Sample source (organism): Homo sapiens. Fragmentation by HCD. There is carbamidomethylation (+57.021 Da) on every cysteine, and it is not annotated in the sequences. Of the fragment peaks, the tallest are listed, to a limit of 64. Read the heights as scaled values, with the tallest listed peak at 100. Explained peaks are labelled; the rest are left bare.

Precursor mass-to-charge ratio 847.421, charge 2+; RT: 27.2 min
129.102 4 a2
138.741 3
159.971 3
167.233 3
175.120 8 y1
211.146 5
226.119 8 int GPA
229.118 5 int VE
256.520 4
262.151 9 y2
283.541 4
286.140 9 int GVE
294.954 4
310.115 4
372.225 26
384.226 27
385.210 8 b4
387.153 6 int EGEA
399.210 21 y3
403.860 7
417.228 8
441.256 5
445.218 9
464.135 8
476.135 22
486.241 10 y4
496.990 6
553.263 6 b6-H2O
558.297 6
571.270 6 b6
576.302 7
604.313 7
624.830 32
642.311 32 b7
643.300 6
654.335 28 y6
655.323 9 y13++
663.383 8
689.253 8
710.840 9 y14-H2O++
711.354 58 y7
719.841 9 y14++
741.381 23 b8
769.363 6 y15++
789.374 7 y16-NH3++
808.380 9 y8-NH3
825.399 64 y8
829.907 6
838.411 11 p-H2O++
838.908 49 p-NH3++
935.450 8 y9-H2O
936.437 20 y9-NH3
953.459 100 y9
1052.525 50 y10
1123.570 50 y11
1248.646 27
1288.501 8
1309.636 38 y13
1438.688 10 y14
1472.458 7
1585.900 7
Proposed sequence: VGVEGEAVQNGPASHSR
Probability: 0.99
Modified residues: none | Chemical formula: C69H112N24O26 | Monoisotopic mass: 1692.8180 Da | Intensity explained: 71%